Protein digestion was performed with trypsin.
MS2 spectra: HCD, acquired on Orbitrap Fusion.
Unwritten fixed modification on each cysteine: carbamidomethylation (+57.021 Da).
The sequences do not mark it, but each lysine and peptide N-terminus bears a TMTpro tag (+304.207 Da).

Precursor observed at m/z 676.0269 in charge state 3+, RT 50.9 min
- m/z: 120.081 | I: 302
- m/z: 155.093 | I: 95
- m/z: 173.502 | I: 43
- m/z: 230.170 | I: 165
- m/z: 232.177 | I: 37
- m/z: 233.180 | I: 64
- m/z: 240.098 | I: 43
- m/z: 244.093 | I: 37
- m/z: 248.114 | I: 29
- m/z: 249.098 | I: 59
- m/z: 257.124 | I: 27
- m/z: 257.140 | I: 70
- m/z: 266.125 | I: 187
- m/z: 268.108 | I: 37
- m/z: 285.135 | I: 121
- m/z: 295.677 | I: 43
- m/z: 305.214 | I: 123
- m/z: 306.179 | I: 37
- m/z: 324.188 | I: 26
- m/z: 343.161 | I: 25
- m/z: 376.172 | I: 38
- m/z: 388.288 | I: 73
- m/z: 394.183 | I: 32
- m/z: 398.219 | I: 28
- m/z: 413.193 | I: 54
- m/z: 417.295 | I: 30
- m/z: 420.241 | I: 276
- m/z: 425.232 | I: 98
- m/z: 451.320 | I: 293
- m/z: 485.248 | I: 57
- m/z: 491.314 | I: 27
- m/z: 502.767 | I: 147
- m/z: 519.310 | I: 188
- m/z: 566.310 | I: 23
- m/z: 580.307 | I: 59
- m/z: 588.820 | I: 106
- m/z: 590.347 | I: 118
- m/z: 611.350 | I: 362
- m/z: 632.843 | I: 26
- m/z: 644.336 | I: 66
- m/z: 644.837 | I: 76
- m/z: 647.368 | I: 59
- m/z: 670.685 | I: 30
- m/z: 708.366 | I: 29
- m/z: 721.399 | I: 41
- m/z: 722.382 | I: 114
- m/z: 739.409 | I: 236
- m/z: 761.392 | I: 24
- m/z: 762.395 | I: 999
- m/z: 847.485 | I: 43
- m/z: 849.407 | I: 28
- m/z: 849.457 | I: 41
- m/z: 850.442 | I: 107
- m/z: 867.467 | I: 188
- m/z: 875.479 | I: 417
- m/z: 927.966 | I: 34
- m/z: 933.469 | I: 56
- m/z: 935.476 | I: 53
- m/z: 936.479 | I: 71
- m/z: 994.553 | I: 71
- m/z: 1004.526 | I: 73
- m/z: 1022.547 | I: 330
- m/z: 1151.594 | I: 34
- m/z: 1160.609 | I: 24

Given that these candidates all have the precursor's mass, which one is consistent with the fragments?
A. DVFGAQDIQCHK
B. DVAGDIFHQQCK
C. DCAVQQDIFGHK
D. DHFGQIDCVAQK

Answer: B, DVAGDIFHQQCK. Ion types: b and y; matched: 3 for A, 19 for B, 2 for C and 3 for D.

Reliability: high, 99%
Peaks accounted for:
120.08 imm(F)
244.09 int AGD
257.12 int QQ
257.14 int FH-CO
266.13 int HQ
285.14 int FH
305.21 whole tag
306.18 y2++
343.16 int VAGD
394.18 int HQQ
398.22 int IFH
413.19 int FHQ
420.24 b1
451.32 y1
491.31 a2
502.77 y5++
519.31 b2
580.31 b8++
590.35 b3
611.35 y2
632.84 y7++
644.34 b9++
644.84 b9++ isotope
647.37 b4
708.37 b10++
721.40 y3-H2O
722.38 y3-NH3
739.41 y3
762.40 b5
847.49 a6
849.46 y4-H2O
850.44 y4-NH3
867.47 y4
875.48 b6
994.55 a7
1004.53 y5
1022.55 b7
1151.59 y6